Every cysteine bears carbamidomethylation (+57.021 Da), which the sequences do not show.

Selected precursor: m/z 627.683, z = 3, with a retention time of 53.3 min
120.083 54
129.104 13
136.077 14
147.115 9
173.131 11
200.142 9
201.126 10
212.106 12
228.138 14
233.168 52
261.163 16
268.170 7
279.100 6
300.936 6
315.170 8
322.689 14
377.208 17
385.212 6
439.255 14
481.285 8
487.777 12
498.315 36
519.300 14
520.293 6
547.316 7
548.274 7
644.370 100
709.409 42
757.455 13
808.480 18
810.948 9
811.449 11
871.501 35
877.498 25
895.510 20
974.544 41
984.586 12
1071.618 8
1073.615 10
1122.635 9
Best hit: FLYDIGVVPTKEPFQK
Certainty: 60%
Other possibilities: FLYDLGVVPTKEPFQK [30%]
Annotation (top candidate): y1 = 147.115, y4 = 519.300, y7 = 877.498, y8 = 974.544, y8++ = 487.777, y9 = 1073.615, y14++ = 810.948, b2 = 261.163, y1-H2O = 129.104, a2 = 233.168, internal-DIGV = 385.212, immonium F = 120.083, immonium Y = 136.077, y14++ M+1 = 811.449
Probably mixed in: KGVNVPNVSINLPGITEK [z=3] - y3 = 377.208, y5 = 547.316, y6 = 644.370, b7 = 709.409, y7 = 757.455, b8 = 808.480, y8 = 871.501, b9 = 895.510, y9 = 984.586, y10 = 1071.618

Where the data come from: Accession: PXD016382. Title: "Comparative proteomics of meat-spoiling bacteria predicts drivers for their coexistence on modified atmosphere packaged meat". Experimental condition: material: bacterial cells; medium: meat simulation medium; time: exponential growth phase. The digestion used trypsin. MS instrument: Q Exactive HF-X | fragmentation: HCD.